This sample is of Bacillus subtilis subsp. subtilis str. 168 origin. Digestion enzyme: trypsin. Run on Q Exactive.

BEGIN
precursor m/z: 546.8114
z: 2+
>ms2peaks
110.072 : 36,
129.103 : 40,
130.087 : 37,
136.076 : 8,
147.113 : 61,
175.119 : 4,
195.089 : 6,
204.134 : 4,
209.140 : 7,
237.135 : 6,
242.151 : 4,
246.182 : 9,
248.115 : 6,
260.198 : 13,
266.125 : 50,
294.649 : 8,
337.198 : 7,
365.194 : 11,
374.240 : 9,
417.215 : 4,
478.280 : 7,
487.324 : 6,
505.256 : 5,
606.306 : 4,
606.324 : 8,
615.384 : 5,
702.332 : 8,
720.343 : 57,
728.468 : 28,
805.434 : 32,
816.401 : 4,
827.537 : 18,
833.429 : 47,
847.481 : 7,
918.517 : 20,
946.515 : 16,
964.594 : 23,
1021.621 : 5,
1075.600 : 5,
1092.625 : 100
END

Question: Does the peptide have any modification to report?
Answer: No, there is none to report.

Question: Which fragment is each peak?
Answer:
ion	m/z
y1	147.113
y2	260.198
y4	487.324
b4	505.256
b5	606.306
b6	720.343
b7	833.429
b7(2+)	417.215
b8	946.515
y1-H2O	129.103
y1-NH3	130.087
y8-H2O	918.517
b5-H2O(2+)	294.649
b6-H2O	702.332
b7-NH3	816.401
a7	805.434
parent	1092.625

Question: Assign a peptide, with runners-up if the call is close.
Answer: RNSFTNLIK (very high, 99%)